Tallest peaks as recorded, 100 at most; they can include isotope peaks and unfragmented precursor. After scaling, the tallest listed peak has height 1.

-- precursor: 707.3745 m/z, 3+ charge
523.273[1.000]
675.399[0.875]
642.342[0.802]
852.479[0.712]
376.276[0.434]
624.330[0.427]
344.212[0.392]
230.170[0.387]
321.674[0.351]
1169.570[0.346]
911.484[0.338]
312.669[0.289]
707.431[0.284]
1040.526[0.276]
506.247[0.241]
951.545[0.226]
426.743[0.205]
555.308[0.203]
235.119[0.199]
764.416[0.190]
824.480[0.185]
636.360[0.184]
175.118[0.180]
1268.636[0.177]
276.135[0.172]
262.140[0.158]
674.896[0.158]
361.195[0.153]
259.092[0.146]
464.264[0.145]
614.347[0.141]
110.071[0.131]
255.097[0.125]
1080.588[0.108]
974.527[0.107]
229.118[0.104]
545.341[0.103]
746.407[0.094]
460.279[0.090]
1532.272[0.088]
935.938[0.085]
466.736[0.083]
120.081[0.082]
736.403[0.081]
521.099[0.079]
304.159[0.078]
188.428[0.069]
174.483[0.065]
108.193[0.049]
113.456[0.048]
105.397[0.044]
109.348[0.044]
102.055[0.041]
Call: [TMT6plex]-NPNSPIVEEFQIPHNR
Probability: 99%
Calculated mass: 2119.1013 Da
Error: +0.2 ppm
Backbone bonds with an ion: 11 of 15
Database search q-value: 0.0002
Measured neutral mass: 2119.102 Da
Residues the ladder does not order: P2-N3, P5-I6, P13-N15
Annotated peaks: 102.055 E immonium, 110.071 H immonium, 120.081 F immonium, 175.118 y1, 229.118 internal-VE, 230.170 cleaved tag, 235.119 internal-PH, 259.092 internal-EE, 262.140 y4²⁺, 276.135 internal-FQ, 344.212 b1, 506.247 y4-NH3, 523.273 y4, 555.308 b3, 614.347 a4, 624.330 b4-H2O, 636.360 y5, 642.342 b4, 764.416 y6, 824.480 a6, 852.479 b6, 911.484 y7, 951.545 b7, 1040.526 y8, 1080.588 b8, 1169.570 y9, 1268.636 y10

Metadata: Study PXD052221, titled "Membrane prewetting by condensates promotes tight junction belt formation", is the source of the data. The sample under study is from Canis lupus familiaris. Time-resolved APEX2 proximity proteomics of ZO-1 in MDCK-II cells after a calcium switch, to follow how tight junction composition changes during belt assembly. Samples are compared with the calcium-depleted state (time zero) using TMT10plex labelling. The sample: strain: MDCK-II. Digestion enzyme: trypsin. Run on Orbitrap Fusion Lumos.